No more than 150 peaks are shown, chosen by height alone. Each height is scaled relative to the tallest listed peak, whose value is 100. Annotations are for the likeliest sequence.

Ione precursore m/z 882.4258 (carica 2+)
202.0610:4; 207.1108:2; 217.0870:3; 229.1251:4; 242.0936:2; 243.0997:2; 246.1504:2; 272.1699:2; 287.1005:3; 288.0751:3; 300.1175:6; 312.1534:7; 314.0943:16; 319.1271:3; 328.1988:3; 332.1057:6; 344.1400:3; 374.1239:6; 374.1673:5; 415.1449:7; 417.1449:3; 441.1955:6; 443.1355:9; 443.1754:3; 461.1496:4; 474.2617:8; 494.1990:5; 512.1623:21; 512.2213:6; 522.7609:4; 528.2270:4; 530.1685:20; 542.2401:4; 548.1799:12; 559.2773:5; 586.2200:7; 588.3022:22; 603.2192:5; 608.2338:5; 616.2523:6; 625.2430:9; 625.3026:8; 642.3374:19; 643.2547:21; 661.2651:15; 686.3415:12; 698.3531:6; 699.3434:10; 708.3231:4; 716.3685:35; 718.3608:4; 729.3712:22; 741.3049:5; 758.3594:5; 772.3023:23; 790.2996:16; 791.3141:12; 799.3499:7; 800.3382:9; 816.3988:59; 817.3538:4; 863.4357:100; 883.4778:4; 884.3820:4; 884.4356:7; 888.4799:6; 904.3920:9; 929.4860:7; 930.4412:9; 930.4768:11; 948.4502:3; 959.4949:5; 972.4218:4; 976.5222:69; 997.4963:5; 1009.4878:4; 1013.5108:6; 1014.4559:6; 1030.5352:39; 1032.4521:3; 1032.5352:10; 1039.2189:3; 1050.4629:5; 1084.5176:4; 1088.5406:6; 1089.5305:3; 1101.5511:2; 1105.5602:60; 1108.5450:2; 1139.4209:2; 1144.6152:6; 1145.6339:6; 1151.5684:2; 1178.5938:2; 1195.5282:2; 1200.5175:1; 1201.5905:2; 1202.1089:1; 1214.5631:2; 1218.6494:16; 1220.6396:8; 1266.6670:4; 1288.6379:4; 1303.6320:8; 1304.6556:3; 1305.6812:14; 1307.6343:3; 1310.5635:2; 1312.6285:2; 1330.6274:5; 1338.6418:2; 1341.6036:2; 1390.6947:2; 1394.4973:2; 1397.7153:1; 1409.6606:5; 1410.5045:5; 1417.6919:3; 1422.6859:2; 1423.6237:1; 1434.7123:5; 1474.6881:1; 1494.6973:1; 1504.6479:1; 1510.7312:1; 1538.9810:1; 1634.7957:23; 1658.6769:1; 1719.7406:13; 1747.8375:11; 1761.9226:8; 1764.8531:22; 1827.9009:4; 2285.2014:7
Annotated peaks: 272.1699 -> y2, 374.1673 -> b3, 603.2192 -> b5-H2O, 625.3026 -> y5-NH3, 642.3374 -> y5, 729.3712 -> y6, 816.3988 -> y7, 817.3538 -> b7-H2O, 929.4860 -> y8, 930.4412 -> b8-H2O, 948.4502 -> b8, 1013.5108 -> y9-NH3, 1030.5352 -> y9, 1303.6320 -> y11, 1390.6947 -> y12, 1474.6881 -> b13-H2O, 1634.7957 -> y14
Likeliest peptide: EPFSC[Carbamidomethyl]LTISSPC[Carbamidomethyl]LPR
Confidence: 99%
Also possible: none found
Molecular formula: C76H122N20O24S2; Monoisotopic mass: 1762.8382 Da; Matched intensity: 19%; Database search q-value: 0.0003; Observed mass: 1762.837 Da; Order not shown by the fragments: P2-F3, C5-L6, P11-L13, P14-R15

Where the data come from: Source organism: Mus musculus. Experimental condition: material: sperm from caudal epididymis; time: 8 weeks old; multiplexed genotypes: Tmem232 knockout and wild type. Proteins were proteolysed with trypsin. These spectra were measured on timsTOF Pro. Fragment m/z values are singly charged equivalents where a charge could be assigned, and as recorded otherwise.